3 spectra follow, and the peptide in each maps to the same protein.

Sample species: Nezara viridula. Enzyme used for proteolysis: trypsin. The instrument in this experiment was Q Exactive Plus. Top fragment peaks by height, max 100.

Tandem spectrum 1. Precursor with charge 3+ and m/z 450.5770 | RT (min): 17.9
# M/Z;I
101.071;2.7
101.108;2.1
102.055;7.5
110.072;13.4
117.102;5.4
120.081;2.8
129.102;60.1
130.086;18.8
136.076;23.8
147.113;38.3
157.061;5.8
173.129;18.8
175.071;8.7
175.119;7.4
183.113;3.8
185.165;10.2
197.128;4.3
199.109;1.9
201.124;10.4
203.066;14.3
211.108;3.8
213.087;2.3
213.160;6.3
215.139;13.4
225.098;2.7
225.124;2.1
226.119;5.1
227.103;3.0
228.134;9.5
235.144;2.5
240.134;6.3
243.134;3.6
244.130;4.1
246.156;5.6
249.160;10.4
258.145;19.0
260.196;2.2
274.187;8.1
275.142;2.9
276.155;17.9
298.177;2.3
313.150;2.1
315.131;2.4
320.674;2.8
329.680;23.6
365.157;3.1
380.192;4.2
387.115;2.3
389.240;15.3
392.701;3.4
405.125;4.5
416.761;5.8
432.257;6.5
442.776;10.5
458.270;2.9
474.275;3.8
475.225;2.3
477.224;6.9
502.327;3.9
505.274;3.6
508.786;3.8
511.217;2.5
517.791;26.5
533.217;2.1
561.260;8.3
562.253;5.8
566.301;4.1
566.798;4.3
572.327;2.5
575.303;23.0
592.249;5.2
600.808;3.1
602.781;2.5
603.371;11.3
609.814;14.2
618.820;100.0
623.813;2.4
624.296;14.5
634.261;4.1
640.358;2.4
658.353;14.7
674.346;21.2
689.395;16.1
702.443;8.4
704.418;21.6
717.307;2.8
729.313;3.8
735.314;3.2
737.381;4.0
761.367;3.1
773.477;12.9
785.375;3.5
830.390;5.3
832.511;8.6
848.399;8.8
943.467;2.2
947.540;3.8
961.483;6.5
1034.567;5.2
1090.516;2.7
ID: ISDSDKTTILEK
Confidence: 0.99
Competing matches: none found
Ions assigned: y(11)²⁺ 618.820, y(1)-H2O 129.102, y(1) 147.113, y(9)²⁺ 517.791, y(10)²⁺ 575.303, y(6) 704.418, y(2)-H2O 258.145, y(1)-NH3 130.086, a(2) 173.129, y(2) 276.155, y(3) 389.240, int. SD 203.066, y(11)-H2O²⁺ 609.814, int. TI 215.139, y(5) 603.371, b(2) 201.124, b(8) 848.399, int. SD-CO 175.071, y(7) 832.511, Imm-E 102.055, b(9) 961.483, y(7)²⁺ 416.761, b(8)-H2O 830.390, y(9) 1034.567, int. SDSD 405.125, int. TI-H2O 197.128, y(10)-H2O²⁺+i 566.798, y(10)-H2O²⁺ 566.301, int. DK 244.130, y(4) 502.327, y(8) 947.540, b(2)-H2O 183.113, y(8)²⁺ 474.275, y(9)-H2O²⁺ 508.786, int. LE 243.134, b(9)-H2O 943.467, Imm-K 101.108, int. LE-H2O 225.124

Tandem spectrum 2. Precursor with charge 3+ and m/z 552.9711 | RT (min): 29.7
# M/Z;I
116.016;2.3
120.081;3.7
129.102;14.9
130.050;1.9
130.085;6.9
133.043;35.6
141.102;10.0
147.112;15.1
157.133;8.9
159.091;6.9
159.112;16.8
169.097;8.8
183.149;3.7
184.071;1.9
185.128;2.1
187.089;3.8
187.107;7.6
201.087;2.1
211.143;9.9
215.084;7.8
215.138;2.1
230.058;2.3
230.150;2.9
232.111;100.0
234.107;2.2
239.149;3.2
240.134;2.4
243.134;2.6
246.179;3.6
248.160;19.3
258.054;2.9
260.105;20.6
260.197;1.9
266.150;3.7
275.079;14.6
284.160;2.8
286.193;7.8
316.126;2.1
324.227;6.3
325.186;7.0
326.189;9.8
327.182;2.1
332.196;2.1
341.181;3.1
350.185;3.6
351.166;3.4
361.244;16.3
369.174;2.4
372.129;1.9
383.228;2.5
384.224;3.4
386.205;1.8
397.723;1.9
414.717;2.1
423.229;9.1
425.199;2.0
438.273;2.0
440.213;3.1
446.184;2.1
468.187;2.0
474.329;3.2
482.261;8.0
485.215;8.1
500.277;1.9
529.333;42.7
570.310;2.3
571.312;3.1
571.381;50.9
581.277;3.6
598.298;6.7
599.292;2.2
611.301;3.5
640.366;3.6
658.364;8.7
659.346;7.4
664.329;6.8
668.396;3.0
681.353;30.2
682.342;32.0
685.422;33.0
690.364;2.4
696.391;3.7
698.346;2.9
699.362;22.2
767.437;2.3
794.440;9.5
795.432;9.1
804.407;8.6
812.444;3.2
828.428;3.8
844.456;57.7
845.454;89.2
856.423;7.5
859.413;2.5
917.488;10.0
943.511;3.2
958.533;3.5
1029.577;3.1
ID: QKELEAIC(cam)NPIITK
Confidence: 0.99
Competing matches: none found
Ions assigned: y(7) 845.454, y(5) 571.381, Imm-C(cam) 133.043, y(6) 685.422, b(6)-NH3 682.342, b(6)-H2O 681.353, b(6) 699.362, y(2) 248.160, y(3) 361.244, y(1) 147.112, y(1)-H2O 129.102, int. C(cam)N 275.079, int. PI 211.143, b(7)-H2O 794.440, y(7)²⁺ 423.229, b(7)-NH3 795.432, int. AI-CO 157.133, int. IC(cam)NP 485.215, b(4)-NH3 482.261, y(5)²⁺ 286.193, int. NPI 325.186, y(1)-NH3 130.085, int. PII 324.227, y(7)-NH3 828.428, b(2)-H2O²⁺ 120.081, int. PI-CO 183.149, b(6)²⁺ 350.185, y(8) 958.533, b(5)-NH3 611.301, b(7) 812.444, y(4) 474.329, b(2)-H2O 239.149, b(6)-H2O²⁺ 341.181, y(9) 1029.577, y(6)-NH3 668.396, y(2)-H2O 230.150, int. EL 243.134, b(2)-NH3 240.134, b(3)-NH3 369.174, int. AI 185.128, y(7)-NH3²⁺ 414.717, int. IT 215.138, int. EA 201.087, int. NPII 438.273, int. C(cam)NP 372.129, b(7)-H2O²⁺ 397.723, b(3) 386.205

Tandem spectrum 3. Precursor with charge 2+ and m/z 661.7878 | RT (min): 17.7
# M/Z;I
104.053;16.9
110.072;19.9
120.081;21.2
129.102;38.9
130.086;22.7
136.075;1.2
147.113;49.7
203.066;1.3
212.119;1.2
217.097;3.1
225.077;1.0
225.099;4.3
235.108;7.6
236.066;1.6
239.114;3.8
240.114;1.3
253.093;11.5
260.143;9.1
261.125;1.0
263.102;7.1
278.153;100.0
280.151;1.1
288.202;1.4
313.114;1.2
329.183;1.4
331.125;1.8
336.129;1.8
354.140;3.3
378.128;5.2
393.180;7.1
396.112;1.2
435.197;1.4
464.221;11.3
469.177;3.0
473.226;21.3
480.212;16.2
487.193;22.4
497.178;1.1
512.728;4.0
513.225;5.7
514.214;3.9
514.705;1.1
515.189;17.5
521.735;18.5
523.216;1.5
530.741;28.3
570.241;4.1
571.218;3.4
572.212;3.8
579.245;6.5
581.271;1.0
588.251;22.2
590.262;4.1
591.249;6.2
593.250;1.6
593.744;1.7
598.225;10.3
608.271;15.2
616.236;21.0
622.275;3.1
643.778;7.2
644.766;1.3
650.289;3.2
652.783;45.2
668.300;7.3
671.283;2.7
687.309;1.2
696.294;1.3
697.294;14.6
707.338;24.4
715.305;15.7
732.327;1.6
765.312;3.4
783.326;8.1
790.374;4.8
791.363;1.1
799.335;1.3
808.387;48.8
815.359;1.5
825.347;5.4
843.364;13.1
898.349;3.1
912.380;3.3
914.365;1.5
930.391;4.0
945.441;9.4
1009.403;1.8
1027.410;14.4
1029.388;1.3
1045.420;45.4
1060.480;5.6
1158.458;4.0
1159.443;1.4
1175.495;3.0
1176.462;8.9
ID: FDDHTVQSDMK
Confidence: 0.99
Competing matches: none found
Ions assigned: y(2) 278.153, y(1) 147.113, y(7) 808.387, b(9) 1045.420, prec-H2O²⁺ 652.783, y(1)-H2O 129.102, y(9)²⁺ 530.741, y(6) 707.338, y(1)-NH3 130.086, a(4) 487.193, y(10)²⁺ 588.251, y(8)²⁺ 473.226, Imm-F 120.081, b(5) 616.236, Imm-H 110.072, y(9)-H2O²⁺ 521.735, b(4) 515.189, Imm-M 104.053, y(4) 480.212, b(6) 715.305, y(5) 608.271, b(6)-H2O 697.294, b(9)-H2O 1027.410, b(7) 843.364, int. DH 253.093, y(8)-H2O²⁺ 464.221, b(5)-H2O 598.225, y(8) 945.441, y(2)-H2O 260.143, b(10) 1176.462, a(2) 235.108, b(2) 263.102, y(3) 393.180, y(10)-H2O²⁺ 579.245, y(5)-NH3 591.249, y(9) 1060.480, b(7)-H2O 825.347, b(3) 378.128, y(7)-H2O 790.374, int. DH-CO 225.099, y(5)-H2O 590.262, b(8) 930.391, b(10)-H2O 1158.458, b(9)-H2O²⁺ 514.214, int. HT 239.114, b(8)-H2O 912.380, int. DHT 354.140, y(10) 1175.495, int. QSD 331.125, int. DHT-H2O 336.129, b(9)²⁺ 523.216, b(10)-NH3 1159.443, int. TVQ 329.183, int. SD 203.066, a(6) 687.309, int. QSD-H2O 313.114, y(7)-NH3 791.363, b(4)-H2O 497.178, b(9)-NH3²⁺ 514.705, y(2)-NH3 261.125

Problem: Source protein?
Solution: Heat shock 70 kDa protein cognate 4 (NEZAVI_LOCUS9088, A0A9P0HCW1).

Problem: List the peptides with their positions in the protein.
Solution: FDDHTVQSDMK (78-88), ISDSDKTTILEK (564-575), QKELEAICNPIITK (598-611).

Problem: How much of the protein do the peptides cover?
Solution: 37 out of 650 residues (6%).